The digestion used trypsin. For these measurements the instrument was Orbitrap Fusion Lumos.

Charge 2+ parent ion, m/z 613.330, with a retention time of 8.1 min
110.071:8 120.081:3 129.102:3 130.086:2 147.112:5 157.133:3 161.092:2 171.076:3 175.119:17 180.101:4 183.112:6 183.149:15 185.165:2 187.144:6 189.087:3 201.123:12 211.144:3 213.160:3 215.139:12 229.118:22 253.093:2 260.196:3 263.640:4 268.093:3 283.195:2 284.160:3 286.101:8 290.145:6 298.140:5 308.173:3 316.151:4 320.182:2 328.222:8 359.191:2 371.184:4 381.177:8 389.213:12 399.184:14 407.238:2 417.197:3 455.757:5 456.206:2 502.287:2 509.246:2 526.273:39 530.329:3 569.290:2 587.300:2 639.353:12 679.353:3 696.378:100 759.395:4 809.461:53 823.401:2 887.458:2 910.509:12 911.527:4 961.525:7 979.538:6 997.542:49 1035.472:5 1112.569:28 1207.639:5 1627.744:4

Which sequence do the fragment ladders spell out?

The precursor at m/z 613.330, charge 2+, has a neutral mass of 1224.645 Da.

y series from the C-terminal end, starting value H2O + H+ (19.018):
y1 175.119: +156.101 = R
y2 290.145: +115.026 = D
y3 389.213: +99.068 = V
y4 526.273: +137.060 = H
y5 639.353: +113.080 = L/I
y6 696.378: +57.025 = G
y7 809.461: +113.083 = L/I
y8 910.509: +101.048 = T
y9 997.542: +87.033 = S
y10 1112.569: +115.027 = D
End of the y ladder to MH+: 113.08 = L/I

The b series goes from the N-terminus, and its starting value is a proton (1.007):
b2 229.118: +228.111 = tentatively D + L/I, or E + V, or M + P, order unknown
b3 316.151: +87.033 = S
b4 417.197: +101.046 = T
b6 587.300: +170.103 = tentatively A + V, or G + L/I, order unknown

The peptide matched here is LDSTLGIHVDR; its mass is calculated as 1224.646 Da. Note that the steps do not separate L from I.

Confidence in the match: 99%
Marked peaks: 110.071 H immonium, 161.092 internal-ST-28, 171.076 internal-ST-18, 175.119 y1, 187.144 internal-TL-28, 189.087 internal-ST, 201.123 a2, 215.139 internal-TL, 229.118 b2, 290.145 y2, 298.140 b3-18, 308.173 internal-GIH, 316.151 b3, 320.182 y5^2+, 359.191 internal-STLG, 389.213 y3, 399.184 b4-18, 407.238 internal-GIHV, 417.197 b4, 455.757 y8^2+, 509.246 y4-17, 526.273 y4, 569.290 b6-18, 587.300 b6, 639.353 y5, 679.353 y6-17, 696.378 y6, 809.461 y7, 910.509 y8, 979.538 y9-18, 997.542 y9, 1112.569 y10